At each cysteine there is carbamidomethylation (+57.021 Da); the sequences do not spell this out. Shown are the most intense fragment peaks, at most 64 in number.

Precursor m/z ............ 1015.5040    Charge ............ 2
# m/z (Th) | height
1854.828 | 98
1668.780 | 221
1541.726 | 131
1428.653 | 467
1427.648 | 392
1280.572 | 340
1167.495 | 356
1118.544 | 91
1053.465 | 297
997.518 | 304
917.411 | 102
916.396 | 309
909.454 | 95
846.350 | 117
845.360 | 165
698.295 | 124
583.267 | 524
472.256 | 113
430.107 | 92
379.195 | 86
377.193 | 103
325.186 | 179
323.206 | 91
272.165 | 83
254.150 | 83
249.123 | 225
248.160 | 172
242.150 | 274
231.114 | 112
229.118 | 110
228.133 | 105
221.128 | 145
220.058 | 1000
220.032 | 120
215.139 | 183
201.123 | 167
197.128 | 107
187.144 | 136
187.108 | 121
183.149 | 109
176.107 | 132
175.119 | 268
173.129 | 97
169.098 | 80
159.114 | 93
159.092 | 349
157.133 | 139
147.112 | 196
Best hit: FTIGAIFLNHAFDYMNR (99%)
Theoretical neutral mass: 2028.9880 Da | Error: +2.7 ppm | Share of listed intensity explained: 46% | Cleavages seen: 11 of 16 | Residues whose order the peaks leave open: F1-T2, G4-I6, Y14-N16
Fragment ions:
m/z 175.12: y1
m/z 583.27: y4
m/z 698.30: y5
m/z 845.36: y6
m/z 916.40: y7
m/z 1053.47: y8
m/z 1167.50: y9
m/z 1280.57: y10
m/z 1427.65: y11
m/z 1668.78: y14
m/z 249.12: b2
m/z 231.11: b2-H2O
m/z 472.26: b5-H2O
m/z 221.13: a2
m/z 242.15: int(IGA)
m/z 1428.65: y11 iso1

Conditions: Sampled organism(s): Saccharomyces cerevisiae. Anti-HA immunoprecipitation from yeast lysates; eluates run briefly into a 12% SDS-PAGE gel, single band excised, reduced, alkylated and trypsin digested in-gel, C18 ZipTip desalted; LC-MS/MS on a Q Exactive HF with HCD fragmentation. Cleaved with trypsin. Tandem mass spectra were obtained on Q Exactive HF by means of HCD fragmentation.